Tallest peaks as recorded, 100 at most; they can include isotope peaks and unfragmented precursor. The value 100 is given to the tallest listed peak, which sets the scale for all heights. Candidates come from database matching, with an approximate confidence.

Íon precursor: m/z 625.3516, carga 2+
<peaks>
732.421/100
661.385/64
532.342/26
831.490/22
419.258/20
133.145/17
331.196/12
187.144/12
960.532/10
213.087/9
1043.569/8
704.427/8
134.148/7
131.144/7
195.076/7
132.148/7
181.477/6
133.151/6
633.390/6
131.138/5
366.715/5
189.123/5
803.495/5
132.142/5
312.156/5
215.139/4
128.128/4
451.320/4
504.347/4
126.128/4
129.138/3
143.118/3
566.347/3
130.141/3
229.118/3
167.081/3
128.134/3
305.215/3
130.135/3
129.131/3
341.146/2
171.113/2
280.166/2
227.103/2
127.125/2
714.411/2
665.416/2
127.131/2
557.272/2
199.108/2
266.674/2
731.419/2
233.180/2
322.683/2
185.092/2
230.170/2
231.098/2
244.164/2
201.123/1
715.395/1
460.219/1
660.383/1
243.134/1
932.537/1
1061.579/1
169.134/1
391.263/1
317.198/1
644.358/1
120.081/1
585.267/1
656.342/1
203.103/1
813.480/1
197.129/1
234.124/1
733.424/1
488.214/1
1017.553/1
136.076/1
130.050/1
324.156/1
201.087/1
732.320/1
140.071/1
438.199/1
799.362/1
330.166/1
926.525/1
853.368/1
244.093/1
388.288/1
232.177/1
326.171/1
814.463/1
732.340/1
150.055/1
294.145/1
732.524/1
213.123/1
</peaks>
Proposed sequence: (tmtpro)-NLEAVETLG [high]
Modifications: a TMTpro tag on the N-terminus
Precursor error: +0.0 ppm
Intensity explained: 82%
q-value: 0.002
Neutral mass: 1248.689 Da
Peptide ends: one end was not made by the enzyme
Residues the ladder does not order: L8-G9
Labelled peaks:
reporter 126.128
reporter 127.125
reporter 127.131
reporter 128.128
reporter 128.134
reporter 129.131
reporter 129.138
reporter 130.135
reporter 130.141
reporter 131.138
reporter 131.144
reporter 132.142
reporter 132.148
reporter 133.145
reporter 133.151
reporter 134.148
y2-H2O 171.113
int. TL-CO 187.144
y2 189.123
int. TL-H2O 197.129
int. EA 201.087
int. VE-CO 201.123
int. ET-CO 203.103
int. ET-H2O 213.087
int. TL 215.139
int. VE 229.118
int. ET 231.098
int. LE 243.134
tag ion 305.215
int. VET-H2O 312.156
int. VET 330.166
a1 391.263
b1 419.258
a2 504.347
b2 532.342
a3 633.390
b3-NH3 644.358
b3 661.385
a4 704.427
b4-H2O 714.411
b4-NH3 715.395
b4 732.421
b4 isotope 733.424
a5 803.495
b5-H2O 813.480
b5-NH3 814.463
b5 831.490
a6 932.537
b6 960.532
b7-H2O 1043.569
b7 1061.579

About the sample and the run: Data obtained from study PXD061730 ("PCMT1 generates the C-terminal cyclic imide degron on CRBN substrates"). Species in the dataset: Homo sapiens and Mus musculus. Proteins were digested with trypsin. Data were collected with HCD fragmentation on Orbitrap Eclipse.